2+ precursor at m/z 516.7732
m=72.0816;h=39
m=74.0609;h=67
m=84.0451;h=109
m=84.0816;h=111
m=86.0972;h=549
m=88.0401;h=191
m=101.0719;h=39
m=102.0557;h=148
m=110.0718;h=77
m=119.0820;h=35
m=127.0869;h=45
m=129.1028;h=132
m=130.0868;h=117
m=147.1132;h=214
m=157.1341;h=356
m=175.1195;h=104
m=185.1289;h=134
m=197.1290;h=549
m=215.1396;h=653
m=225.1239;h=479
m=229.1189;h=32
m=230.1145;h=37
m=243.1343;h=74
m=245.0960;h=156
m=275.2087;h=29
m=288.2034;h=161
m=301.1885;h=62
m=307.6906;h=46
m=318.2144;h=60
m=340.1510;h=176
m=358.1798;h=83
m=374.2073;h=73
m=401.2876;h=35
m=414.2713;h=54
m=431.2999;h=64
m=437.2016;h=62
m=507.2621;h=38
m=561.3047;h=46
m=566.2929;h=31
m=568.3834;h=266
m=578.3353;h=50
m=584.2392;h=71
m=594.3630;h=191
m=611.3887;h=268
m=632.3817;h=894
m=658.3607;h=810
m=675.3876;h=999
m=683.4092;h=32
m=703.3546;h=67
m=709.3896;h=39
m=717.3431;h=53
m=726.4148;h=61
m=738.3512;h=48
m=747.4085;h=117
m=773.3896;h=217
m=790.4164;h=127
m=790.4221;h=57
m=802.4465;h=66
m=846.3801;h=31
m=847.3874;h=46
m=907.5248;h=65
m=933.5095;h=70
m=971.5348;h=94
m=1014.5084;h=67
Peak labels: 147.11 -> y(1), 318.21 -> y(2), 431.30 -> y(3), 578.34 -> y(4), 675.39 -> y(5), 790.42 -> y(6), 243.13 -> b(2), 129.10 -> y(1)-H2O, 130.09 -> y(1)-NH3, 301.19 -> y(2)-NH3, 414.27 -> y(3)-NH3, 561.30 -> y(4)-NH3, 611.39 -> y(5)-CH4SO, 658.36 -> y(5)-NH3, 726.41 -> y(6)-CH4SO, 773.39 -> y(6)-NH3, 225.12 -> b(2)-H2O, 340.15 -> b(3)-H2O, 437.20 -> b(4)-H2O, 584.24 -> b(5)-H2O, 102.06 -> a(1), 215.14 -> a(2), 229.12 -> internal LD, 245.10 -> internal PM(ox), 358.18 -> internal PM(ox)L, 84.05 -> immonium E-H2O, 84.08 -> immonium K-NH3, 86.10 -> immonium L/I, 88.04 -> immonium D
Putative IDs:
  ELDPM(ox)LK(carb)K [90%]
Formula: C44H77N11O15S | Theoretical neutral mass: 1031.5321 Da | Mass error: -0.3 ppm | Matched intensity: 60% | Cleavages seen: 6 of 7 | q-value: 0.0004

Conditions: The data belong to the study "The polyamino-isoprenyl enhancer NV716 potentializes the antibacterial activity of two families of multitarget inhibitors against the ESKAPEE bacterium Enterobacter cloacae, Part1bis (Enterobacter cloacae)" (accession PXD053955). Origin (species): Enterobacter cloacae. Cells treated overnight with probe plus NV716 were bead-lysed, clicked to desthiobiotin-PEG3-azide and enriched on streptavidin. Proteins ran briefly into a NuPAGE gel and were trypsin digested. LC-MS/MS ran on a Q Exactive Plus with HCD, label-free quantification. Sample details: strain: ATCC 23355; material: cell lysate; extract: streptavidin enrichment of click-labelled proteins. The digestion used trypsin. Acquired on Q Exactive Plus. Fragment peaks have been charge-reduced to 1+ wherever their charge could be determined.